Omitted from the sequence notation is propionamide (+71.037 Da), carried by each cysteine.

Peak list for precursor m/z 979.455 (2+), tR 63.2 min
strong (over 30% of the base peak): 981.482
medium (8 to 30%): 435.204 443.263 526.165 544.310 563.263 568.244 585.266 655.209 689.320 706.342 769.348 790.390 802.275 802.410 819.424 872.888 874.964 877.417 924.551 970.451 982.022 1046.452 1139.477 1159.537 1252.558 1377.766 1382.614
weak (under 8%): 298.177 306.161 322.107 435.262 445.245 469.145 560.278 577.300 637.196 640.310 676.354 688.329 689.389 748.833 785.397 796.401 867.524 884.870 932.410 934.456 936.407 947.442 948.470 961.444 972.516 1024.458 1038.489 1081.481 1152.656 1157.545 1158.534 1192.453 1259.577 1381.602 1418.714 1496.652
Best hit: LTTFNEIDM(+15.99)SNIQEMR
Estimated probability: 0.99
PTMs: oxidation on M9
Calculated monoisotopic mass: 1956.8921 Da
Matched intensity: 34%
Protein: Dihydrolipoyllysine-residue succinyltransferase component of 2-oxoglutarate dehydrogenase complex, mitochondrial (DLST, P36957)
Position in protein: 248-263
Taxon: Homo sapiens
Cleavage: one end was not made by the enzyme
Annotated peaks: 563.263 (y4), 1139.477 (y9), 706.342 (b6), 435.204 (y3), 689.320 (b6-NH3), 877.417 (y7), 1252.558 (y10), 970.451 (p-H2O 2+), 819.424 (b7), 790.390 (y6), 802.410 (b7-NH3), 445.245 (b4-H2O), 688.329 (b6-H2O), 1024.458 (y8), 298.177 (b3-H2O), 577.300 (b5), 1381.602 (y11), 306.161 (y2), 934.456 (b8), 560.278 (b5-NH3), 676.354 (y5), 1081.481 (b9)

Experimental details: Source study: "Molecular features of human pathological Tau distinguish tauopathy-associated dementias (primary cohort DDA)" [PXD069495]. The sample material stems from Homo sapiens. Sample conditions: material: cerebral cortex; clinical group: chronic traumatic encephalopathy; extract: sarkosyl-insoluble fraction. Proteolytic enzyme: trypsin. The mass spectrometer used for acquisition was timsTOF Pro.